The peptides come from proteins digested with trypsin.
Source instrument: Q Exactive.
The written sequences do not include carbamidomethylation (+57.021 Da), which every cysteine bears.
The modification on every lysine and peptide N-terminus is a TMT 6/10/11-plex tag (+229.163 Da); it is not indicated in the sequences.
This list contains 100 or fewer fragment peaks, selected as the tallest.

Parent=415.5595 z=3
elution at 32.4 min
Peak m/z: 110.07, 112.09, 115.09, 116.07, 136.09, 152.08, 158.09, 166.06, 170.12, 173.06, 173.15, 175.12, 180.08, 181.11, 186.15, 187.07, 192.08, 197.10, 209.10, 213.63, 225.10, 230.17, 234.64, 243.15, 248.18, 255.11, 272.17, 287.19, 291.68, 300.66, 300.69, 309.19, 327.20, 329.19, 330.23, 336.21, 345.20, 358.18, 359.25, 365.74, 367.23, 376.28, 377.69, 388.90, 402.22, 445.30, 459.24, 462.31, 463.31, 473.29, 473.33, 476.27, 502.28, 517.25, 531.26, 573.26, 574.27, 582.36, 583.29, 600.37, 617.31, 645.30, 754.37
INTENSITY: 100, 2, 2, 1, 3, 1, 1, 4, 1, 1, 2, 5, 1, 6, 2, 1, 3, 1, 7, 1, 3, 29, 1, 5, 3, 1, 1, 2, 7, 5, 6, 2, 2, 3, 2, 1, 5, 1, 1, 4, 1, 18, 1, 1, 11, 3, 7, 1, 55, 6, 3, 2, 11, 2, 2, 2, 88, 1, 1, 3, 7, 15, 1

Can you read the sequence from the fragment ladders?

The precursor has m/z 415.5595 and charge 3+, which gives a neutral mass of 1243.657 Da.

y ladder, starting at 19.018 for water plus a proton, read from the C-terminus:
y1 376.28: +357.26 = K(+229.16)
y2 463.31: +87.03 = S
y3 600.37: +137.06 = H
End of the y ladder to MH+: 644.29 = residues not identified by this step

b-ion ladder, read starting at the N-terminus, from a single proton (1.007):
b1 287.19: +286.18 = G with the terminal +229.16
b2 402.22: +115.03 = D
b3 459.24: +57.02 = G
b4 574.27: +115.03 = perhaps D
b5 645.30: +71.03 = A
Subtract the last b ion from the whole peptide (MH+, less water): 581.35 = residues not identified by this step

These steps get as far as GDG<gap 115.03>AHSK, leaving the gaps open.

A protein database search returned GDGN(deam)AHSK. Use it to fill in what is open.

115.03 = N(deam) (calculated 115.027)
Peptide mass: 1243.656 Da (calculated).

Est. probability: 99%
Fragment matches:
mz,ion
376.28,y1+
463.31,y2+
600.37,y3+
300.69,y3++
336.21,y4++
287.19,b1+
402.22,b2+
459.24,b3+
574.27,b4+
645.30,b5+
359.25,y1-NH3+
445.30,y2-H2O+
582.36,y3-H2O+
291.68,y3-H2O++
327.20,y4-H2O++
617.31,a5+
173.06,int DG
181.11,int AH-CO
187.07,int N(deam)A
197.10,int HS-CO
209.10,int AH
225.10,int HS
110.07,imm. H
230.17,intact tag